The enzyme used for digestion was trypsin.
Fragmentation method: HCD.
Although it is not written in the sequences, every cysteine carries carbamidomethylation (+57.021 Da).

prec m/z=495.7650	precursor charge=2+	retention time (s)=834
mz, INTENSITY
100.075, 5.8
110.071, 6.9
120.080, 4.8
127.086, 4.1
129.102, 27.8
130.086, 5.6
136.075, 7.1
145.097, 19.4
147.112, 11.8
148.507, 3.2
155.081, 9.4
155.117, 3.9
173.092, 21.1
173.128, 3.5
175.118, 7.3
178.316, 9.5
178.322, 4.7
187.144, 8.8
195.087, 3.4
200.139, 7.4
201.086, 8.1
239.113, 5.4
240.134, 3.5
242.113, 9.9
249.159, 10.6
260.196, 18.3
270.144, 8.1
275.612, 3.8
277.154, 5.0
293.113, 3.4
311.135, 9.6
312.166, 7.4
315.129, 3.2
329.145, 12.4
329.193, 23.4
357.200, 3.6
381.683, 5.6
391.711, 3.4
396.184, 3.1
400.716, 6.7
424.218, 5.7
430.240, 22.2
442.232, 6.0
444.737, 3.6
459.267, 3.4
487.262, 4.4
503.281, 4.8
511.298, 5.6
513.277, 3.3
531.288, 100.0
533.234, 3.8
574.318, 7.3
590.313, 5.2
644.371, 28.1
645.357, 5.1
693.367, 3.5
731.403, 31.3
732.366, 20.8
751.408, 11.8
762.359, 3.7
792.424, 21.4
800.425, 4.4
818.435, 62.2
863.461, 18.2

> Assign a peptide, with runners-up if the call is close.
ATSSITTPGR (high)

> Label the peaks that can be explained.
| m/z | ion |
|---|---|
| 145.10 | a_2 |
| 155.08 | b_2-H2O |
| 173.09 | b_2 |
| 175.12 | y_1 |
| 242.11 | b_3-H2O |
| 312.17 | y_3-NH3 |
| 329.15 | b_4-H2O |
| 329.19 | y_3 |
| 357.20 | y_7-H2O++ |
| 400.72 | y_8-H2O++ |
| 430.24 | y_4 |
| 442.23 | b_5-H2O |
| 513.28 | y_5-H2O |
| 531.29 | y_5 |
| 644.37 | y_6 |
| 731.40 | y_7 |
| 800.43 | y_8-H2O |
| 818.44 | y_8 |